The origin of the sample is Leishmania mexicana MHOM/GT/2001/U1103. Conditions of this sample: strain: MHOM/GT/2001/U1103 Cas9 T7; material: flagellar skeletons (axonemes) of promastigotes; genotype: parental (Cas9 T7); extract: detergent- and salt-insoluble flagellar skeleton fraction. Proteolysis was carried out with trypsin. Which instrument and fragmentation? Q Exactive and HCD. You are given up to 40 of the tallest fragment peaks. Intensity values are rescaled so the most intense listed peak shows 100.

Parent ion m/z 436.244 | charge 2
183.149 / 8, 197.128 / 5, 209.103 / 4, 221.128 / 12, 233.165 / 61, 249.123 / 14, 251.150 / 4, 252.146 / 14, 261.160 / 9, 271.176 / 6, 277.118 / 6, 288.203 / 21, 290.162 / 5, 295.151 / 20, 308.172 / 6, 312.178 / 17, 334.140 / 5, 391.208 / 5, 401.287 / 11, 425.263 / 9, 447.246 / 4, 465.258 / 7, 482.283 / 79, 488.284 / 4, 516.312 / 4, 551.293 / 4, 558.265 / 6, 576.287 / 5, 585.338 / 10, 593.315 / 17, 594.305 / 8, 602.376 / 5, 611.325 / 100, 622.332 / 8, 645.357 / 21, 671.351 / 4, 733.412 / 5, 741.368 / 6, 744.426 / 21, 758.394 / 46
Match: LFEGIHR - confident, 99%
Bonds covered: 5 of 6; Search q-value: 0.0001; Source protein: Dynein heavy chain (LMXM_28_0610, E9AZM2); Taxon: Leishmania mexicana; Measured neutral mass: 870.473 Da; Stretches of unproven order: H6-R7
Peaks accounted for:
m/z 233.165: a(2)
m/z 249.123: int(FE-CO)
m/z 251.150: int(IH)
m/z 261.160: b(2)
m/z 277.118: int(FE)
m/z 295.151: y(2)-NH3
m/z 308.172: int(GIH)
m/z 312.178: y(2)
m/z 334.140: int(FEG)
m/z 425.263: y(3)
m/z 465.258: y(4)-NH3
m/z 482.283: y(4)
m/z 593.315: y(5)-H2O
m/z 594.305: y(5)-NH3
m/z 611.325: y(5)
m/z 741.368: y(6)-NH3
m/z 758.394: y(6)